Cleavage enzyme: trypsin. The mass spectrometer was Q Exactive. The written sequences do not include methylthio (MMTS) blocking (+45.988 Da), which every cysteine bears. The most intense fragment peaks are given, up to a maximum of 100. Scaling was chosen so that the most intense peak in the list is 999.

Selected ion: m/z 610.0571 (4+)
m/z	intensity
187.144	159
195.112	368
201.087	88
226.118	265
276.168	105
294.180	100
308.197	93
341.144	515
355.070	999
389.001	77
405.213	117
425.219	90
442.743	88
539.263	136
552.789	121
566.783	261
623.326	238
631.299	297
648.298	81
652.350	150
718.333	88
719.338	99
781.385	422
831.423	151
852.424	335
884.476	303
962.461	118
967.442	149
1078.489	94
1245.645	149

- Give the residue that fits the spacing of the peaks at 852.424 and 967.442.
  For a gap of 115.018, the match is aspartate (D), with residue mass 115.027.

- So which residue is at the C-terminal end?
  Lysine, written K.

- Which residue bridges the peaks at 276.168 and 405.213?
  The residue mass of glutamate (E) is 129.043, which matches the gap of 129.045.

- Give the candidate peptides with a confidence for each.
  KFEQDKAN(+0.98)GLIPQDAEINMFK
Assignment confidence: 95%

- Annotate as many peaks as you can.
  {"201.09": "internal AE", "226.12": "internal PQ", "276.17": "b2", "294.18": "y2", "341.14": "internal PQD", "405.21": "b3", "425.22": "y3", "539.26": "y4", "566.78": "b10++", "623.33": "b11++", "648.30": "b5", "652.35": "y5", "781.39": "y6", "831.42": "y15++", "852.42": "y7", "962.46": "b8", "967.44": "y8", "1078.49": "y9-NH3", "1245.65": "b11"}

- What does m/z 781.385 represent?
  The peak at m/z 781.385 belongs to y6, i.e. the last 6 residues (EINMFK), charge 1+.

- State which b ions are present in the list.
  b2, b3, b5, b8, b10 and b11.

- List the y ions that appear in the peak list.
  y2, y3, y4, y5, y6, y7, y8 and y15.